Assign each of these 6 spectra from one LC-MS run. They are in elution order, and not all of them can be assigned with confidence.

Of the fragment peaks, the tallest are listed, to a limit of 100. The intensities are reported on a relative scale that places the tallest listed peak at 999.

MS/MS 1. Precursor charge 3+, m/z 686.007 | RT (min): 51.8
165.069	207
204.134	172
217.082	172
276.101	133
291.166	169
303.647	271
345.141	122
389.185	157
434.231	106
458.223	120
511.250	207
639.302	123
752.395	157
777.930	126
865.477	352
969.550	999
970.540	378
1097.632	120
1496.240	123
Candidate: TDVGHTDISHQLLQGYSGK 0.90
Backbone bonds with an ion: 7 of 18
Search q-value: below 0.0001
From protein: DUF4097 family beta strand repeat protein (IGS65_000250, A0AAX1K2D8)
Residues: 242-260
Annotated peaks: 204.134 -> y2 | 217.082 -> b2 | 291.166 -> y3 | 511.250 -> y5 | 639.302 -> y6 | 752.395 -> y7 | 865.477 -> y8

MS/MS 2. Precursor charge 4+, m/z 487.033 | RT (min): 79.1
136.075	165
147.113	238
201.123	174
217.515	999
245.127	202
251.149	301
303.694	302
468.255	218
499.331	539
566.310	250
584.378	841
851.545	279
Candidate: FSDSDLIGLPIRVTVGKK 0.60
Annotated peaks: 147.113 -> y1 | 499.331 -> y9++ | 584.378 -> y11++

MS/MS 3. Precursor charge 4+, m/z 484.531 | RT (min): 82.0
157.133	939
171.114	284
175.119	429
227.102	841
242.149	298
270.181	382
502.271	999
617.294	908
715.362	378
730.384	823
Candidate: AIGLVIPELNGKLDGAAQR 0.90
Backbone bonds with an ion: 5 of 18
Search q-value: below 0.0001
From protein: Glyceraldehyde-3-phosphate dehydrogenase (gapC, Q8DVV3)
Residues: 218-236
Annotated peaks: 157.133 -> a2 | 171.114 -> internal-IG | 175.119 -> y1 | 227.102 -> internal-PE | 242.149 -> b3 | 270.181 -> internal-GLV | 502.271 -> y5 | 617.294 -> y6 | 730.384 -> y7

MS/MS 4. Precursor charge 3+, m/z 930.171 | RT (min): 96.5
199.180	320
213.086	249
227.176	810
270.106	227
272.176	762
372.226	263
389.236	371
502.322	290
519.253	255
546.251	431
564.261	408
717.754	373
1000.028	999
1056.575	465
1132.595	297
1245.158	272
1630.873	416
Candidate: IGETYLIGADGEKNNKEVLELILEK 0.90
Backbone bonds with an ion: 6 of 24
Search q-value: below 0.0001
From protein: dTDP-glucose 4,6-dehydratase (rmlB, P95780)
Residues: 246-270
Annotated peaks: 389.236 -> y3 | 502.322 -> y4 | 546.251 -> b5-H2O | 564.261 -> b5 | 1000.028 -> y18++ | 1056.575 -> y19++ | 1245.158 -> y22++

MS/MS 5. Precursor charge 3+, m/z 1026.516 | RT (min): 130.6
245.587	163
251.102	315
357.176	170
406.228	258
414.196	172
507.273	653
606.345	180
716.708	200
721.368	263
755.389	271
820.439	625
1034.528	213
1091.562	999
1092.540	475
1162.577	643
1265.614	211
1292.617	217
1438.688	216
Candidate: NIEGLEVGQEITVEQFEAGDVVDVTGTTK 0.90
Backbone bonds with an ion: 12 of 28
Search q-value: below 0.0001
From protein: Large ribosomal subunit protein uL3 (rplC, Q8DS16)
Residues: 85-113
Annotated peaks: 357.176 -> b3 | 406.228 -> y4 | 414.196 -> b4 | 507.273 -> y5 | 606.345 -> y6 | 721.368 -> y7 | 755.389 -> b7 | 820.439 -> y8 | 1034.528 -> y10 | 1091.562 -> y11 | 1162.577 -> y12 | 1265.614 -> b12-H2O | 1438.688 -> y14

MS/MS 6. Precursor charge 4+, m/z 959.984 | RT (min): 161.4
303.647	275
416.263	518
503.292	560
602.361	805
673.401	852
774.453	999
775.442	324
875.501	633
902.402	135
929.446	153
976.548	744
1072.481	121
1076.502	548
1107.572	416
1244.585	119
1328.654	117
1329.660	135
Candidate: WGISDIEAGFPAASPDSFEAVKQIAAAMTTTAVSGLAR 0.90
Backbone bonds with an ion: 11 of 37
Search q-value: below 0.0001
From protein: 2-isopropylmalate synthase (leuA, A0AAX1K392)
Residues: 37-74
Annotated peaks: 416.263 -> y4 | 503.292 -> y5 | 602.361 -> y6 | 673.401 -> y7 | 774.453 -> y8 | 875.501 -> y9 | 929.446 -> b9 | 976.548 -> y10 | 1076.502 -> b10 | 1107.572 -> y11 | 1244.585 -> b12

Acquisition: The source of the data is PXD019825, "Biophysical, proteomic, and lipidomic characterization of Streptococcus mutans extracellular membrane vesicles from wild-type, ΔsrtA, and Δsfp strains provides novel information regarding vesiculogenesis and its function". The sample derives from Streptococcus mutans serotype C. The sample: material: cytoplasmic membrane; medium: Terleckyj defined medium; genotype: sfp deletion. For digestion, trypsin was used. Instrument: Q Exactive HF.